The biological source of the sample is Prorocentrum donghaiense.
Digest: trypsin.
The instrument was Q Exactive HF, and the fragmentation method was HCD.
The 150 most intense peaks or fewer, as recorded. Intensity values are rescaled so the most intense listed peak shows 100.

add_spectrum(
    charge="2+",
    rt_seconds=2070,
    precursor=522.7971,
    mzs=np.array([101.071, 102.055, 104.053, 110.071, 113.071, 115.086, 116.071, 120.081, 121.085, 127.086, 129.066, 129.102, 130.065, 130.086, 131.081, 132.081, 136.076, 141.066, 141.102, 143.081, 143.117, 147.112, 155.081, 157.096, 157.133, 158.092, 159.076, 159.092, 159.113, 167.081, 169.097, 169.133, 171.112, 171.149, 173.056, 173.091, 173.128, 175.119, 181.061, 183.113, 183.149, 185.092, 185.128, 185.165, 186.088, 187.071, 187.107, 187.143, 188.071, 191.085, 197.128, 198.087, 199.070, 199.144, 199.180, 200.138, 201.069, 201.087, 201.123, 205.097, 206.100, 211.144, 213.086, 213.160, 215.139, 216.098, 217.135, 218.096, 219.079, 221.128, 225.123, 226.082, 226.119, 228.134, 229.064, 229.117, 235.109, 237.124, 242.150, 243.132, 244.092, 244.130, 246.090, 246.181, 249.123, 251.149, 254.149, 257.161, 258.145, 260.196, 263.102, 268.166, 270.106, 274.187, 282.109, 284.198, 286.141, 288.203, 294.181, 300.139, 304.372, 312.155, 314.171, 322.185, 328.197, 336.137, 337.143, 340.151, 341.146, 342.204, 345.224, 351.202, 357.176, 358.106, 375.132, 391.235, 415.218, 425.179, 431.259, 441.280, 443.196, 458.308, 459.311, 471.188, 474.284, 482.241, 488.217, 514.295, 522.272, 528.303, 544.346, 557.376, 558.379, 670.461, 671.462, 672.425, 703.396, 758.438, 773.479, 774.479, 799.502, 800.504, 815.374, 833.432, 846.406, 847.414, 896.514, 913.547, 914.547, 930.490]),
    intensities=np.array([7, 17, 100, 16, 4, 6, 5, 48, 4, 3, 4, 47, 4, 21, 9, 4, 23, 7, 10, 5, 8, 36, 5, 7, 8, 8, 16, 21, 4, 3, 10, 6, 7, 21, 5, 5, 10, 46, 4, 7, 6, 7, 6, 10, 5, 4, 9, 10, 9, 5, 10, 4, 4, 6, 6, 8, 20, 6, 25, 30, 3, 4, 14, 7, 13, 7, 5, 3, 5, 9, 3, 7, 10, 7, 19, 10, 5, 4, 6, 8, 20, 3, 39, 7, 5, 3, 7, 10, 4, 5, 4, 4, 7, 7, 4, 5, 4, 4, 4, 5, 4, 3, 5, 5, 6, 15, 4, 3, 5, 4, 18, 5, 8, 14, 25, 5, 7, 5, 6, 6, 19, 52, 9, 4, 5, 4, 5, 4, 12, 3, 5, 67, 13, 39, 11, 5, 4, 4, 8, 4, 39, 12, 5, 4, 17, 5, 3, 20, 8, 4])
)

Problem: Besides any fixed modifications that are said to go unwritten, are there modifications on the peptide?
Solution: No, nothing to report.

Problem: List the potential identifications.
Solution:
- MNELVLAVR	99%

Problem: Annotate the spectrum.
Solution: immonium M = 104.053 | y5 = 557.376 | y4 = 458.308 | y1 = 175.119 | y6 = 670.461 | y7 = 799.502 | b2 = 246.090 | b3 = 375.132 | y8 = 913.547 | b2-17 = 229.064 | y3 = 345.224 | immonium E = 102.055 | b3-17 = 358.106 | y5 isotope = 558.379 | y7 isotope = 800.504 | y6 isotope = 671.462 | y2-17 = 257.161 | y4 isotope = 459.311 | y8 isotope = 914.547 | internal NEL = 357.176 | y1-17 = 158.092 | y2 = 274.187 | y3-17 = 328.197 | y4-17 = 441.280 | internal VLA = 284.198 | b4 = 488.217 | b4-17 = 471.188 | internal ELV = 342.204 | a2 = 218.096 | y8-17 = 896.514

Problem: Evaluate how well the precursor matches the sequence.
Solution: theoretical_mz=522.7972; error=-0.1 ppm.

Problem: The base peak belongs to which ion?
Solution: Peak m/z 104.053 -> immonium M: the immonium ion of methionine.

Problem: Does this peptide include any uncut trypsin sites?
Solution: There are none.

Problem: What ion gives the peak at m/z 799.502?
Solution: The ion at m/z 799.502 is y7, corresponding to the last 7 residues (ELVLAVR), charge 1+.